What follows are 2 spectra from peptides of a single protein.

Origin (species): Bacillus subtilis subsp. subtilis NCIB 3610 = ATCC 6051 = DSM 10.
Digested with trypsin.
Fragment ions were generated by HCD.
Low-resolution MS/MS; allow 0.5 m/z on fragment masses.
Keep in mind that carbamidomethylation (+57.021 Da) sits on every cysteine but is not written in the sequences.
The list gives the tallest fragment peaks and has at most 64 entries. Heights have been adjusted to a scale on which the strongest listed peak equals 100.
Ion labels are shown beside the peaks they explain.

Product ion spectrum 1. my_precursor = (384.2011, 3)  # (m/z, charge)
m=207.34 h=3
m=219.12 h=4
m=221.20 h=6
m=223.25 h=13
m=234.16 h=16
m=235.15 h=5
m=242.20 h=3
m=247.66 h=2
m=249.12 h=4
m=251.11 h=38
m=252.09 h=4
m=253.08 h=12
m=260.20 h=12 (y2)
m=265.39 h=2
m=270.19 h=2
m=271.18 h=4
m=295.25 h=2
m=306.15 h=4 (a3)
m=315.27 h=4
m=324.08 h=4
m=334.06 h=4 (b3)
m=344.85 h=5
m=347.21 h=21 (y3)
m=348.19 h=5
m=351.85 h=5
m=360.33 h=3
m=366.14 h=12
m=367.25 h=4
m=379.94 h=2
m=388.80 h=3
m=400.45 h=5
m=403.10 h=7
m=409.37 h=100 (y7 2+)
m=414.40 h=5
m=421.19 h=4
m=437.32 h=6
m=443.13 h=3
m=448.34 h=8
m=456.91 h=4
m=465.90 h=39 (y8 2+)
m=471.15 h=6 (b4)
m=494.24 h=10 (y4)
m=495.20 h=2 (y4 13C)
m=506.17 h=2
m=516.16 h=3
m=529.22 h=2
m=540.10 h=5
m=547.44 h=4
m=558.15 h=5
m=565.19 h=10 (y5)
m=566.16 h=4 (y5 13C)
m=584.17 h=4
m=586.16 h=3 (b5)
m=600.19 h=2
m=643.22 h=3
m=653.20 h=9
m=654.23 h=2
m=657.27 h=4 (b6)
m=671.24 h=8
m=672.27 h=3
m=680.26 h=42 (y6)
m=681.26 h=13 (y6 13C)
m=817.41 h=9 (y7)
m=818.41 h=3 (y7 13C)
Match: GYLHDAFSLK - 99%

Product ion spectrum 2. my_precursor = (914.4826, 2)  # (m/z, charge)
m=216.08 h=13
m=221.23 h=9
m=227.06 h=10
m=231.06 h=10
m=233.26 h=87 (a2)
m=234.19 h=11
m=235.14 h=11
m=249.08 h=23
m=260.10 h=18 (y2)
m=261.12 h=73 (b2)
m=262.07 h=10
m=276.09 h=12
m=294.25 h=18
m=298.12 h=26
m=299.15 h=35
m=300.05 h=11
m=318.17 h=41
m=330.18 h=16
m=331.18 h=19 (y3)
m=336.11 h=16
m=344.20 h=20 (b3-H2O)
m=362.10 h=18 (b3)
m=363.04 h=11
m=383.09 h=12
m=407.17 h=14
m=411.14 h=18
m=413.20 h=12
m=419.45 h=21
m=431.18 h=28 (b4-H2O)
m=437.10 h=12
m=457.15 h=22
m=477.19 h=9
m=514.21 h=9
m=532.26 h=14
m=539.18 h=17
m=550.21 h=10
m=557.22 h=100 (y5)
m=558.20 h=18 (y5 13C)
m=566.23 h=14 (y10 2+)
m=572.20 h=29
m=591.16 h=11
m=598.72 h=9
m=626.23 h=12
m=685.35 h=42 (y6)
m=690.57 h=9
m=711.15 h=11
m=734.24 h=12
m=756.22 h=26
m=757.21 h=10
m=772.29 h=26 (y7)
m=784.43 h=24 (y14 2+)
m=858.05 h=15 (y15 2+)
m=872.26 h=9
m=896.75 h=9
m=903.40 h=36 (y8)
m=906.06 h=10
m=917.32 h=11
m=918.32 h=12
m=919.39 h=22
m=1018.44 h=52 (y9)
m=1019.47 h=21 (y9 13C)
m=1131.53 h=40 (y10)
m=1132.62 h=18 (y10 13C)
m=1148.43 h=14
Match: IFTSFTLDMSKPEAIK - 98%

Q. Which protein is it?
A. 2-dehydro-3-deoxy-D-gluconate 5-dehydrogenase (kduD, P50842).

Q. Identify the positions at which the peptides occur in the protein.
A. GYLHDAFSLK (2-11), IFTSFTLDMSKPEAIK (61-76).

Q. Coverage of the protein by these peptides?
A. Coverage by residue: 26 of 254 (10%).